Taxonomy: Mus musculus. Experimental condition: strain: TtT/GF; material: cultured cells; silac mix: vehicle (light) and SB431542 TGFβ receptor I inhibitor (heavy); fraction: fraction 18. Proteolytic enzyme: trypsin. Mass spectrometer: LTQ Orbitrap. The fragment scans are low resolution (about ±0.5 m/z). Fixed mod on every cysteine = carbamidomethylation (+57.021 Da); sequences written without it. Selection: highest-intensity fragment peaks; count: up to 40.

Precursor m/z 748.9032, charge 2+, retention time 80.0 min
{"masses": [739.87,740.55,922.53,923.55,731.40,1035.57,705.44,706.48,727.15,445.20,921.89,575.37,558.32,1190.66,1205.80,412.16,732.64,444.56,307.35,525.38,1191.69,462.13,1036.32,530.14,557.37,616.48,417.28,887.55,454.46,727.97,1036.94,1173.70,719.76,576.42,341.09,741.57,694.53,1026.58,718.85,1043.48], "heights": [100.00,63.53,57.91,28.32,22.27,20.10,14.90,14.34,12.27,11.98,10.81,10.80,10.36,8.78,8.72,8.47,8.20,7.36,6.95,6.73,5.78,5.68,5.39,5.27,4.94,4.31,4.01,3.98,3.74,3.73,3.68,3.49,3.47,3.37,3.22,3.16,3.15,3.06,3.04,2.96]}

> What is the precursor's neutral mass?
In daltons, 1495.792, from (m/z − 1.00728) × 2.

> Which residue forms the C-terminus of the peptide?
It is lysine (K).

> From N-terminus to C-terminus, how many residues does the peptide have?
Residues: 13.

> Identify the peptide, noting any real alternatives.
QYGIIPWNAFPGK[Label:13C(6)]
How sure: 0.99
Runners-up: n/a

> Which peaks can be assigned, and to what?
307.35 (y3+); 445.20 (b4-NH3+); 454.46 (y4+); 525.38 (y5+); 557.37 (b5-H2O+); 558.32 (b5-NH3+); 575.37 (b5+); 576.42 (b5+ isotope); 739.87 (parent-H2O++); 922.53 (y8+); 923.55 (y8+ isotope); 1026.58 (b9-NH3+); 1035.57 (y9+); 1043.48 (b9+); 1173.70 (b10-NH3+); 1190.66 (b10+); 1191.69 (b10+ isotope); 1205.80 (y11+)

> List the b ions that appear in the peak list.
b5, b9 and b10.